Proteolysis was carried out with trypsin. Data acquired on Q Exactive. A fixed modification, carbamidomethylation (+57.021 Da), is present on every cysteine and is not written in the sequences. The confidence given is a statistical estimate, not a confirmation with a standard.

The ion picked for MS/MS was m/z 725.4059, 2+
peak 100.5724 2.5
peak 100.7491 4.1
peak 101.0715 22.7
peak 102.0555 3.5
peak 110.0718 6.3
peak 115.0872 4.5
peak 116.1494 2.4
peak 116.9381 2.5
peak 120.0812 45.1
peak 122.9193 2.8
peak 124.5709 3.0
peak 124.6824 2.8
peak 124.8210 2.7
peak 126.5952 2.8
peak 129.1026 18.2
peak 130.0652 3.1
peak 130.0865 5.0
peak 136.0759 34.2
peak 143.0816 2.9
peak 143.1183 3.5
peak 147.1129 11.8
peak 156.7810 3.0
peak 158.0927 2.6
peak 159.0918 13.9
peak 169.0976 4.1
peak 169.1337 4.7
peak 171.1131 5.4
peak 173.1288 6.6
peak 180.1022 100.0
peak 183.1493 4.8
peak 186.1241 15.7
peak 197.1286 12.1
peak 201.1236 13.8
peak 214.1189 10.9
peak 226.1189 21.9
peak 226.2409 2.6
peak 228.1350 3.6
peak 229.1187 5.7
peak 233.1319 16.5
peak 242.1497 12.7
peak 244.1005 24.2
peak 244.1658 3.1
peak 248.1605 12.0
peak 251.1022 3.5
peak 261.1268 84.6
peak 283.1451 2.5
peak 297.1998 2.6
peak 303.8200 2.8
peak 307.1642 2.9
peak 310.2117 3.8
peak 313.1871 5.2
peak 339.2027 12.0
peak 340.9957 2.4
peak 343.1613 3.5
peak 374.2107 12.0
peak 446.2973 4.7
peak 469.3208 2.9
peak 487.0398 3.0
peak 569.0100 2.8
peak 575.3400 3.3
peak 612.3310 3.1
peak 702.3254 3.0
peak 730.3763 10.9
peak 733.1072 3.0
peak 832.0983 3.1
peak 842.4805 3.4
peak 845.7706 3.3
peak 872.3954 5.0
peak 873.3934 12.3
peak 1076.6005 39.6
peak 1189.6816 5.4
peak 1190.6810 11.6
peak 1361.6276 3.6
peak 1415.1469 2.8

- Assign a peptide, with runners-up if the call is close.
  IM(+15.99)LPQLYEVVTK
Match probability: 0.99
Lower-ranked matches: none

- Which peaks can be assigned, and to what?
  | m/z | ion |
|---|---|
| 101.0715 | immonium Q |
| 102.0555 | immonium E |
| 129.1026 | y(1)-H2O |
| 130.0865 | y(1)-NH3 |
| 136.0759 | immonium Y |
| 147.1129 | y(1) |
| 197.1286 | b(2)-CH4SO |
| 233.1319 | a(2) |
| 248.1605 | y(2) |
| 261.1268 | b(2) |
| 310.2117 | b(3)-CH4SO |
| 339.2027 | internal LPQ |
| 374.2107 | b(3) |
| 446.2973 | y(4) |
| 575.3400 | y(5) |
| 730.3763 | internal PQLYEV |
| 1076.6005 | y(9) |
| 1189.6816 | y(10) |